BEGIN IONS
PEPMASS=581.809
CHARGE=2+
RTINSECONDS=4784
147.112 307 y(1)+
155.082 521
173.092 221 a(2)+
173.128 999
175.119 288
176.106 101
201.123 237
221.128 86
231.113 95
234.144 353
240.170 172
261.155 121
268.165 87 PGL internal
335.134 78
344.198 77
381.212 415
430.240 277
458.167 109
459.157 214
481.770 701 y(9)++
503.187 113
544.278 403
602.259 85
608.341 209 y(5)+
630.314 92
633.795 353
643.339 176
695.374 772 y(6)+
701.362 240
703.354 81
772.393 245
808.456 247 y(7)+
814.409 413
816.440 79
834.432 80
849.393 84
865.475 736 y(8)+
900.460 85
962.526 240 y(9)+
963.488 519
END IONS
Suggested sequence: EAPGLSGYQLK
Match confidence: 99%
Other possibilities: none in contention
Modified residues: none
Chemical formula: C52H83N13O17
Calculated mass: 1161.6030 Da
Share of listed intensity explained: 33%
From protein: Subtilisin like serine protease (Bd2545, Q6MK66)
Organism: Bdellovibrio bacteriovorus
Order taken from the database: E1-A2, G7-L10

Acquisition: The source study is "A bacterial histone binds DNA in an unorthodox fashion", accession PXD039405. Experimental condition: organism: Bdellovibrio bacteriovorus; material: cells; extract: whole cell extract; method: Q Exactive, HCD, 120 min gradient. Proteins were proteolysed with trypsin. Peptide fragmentation: HCD.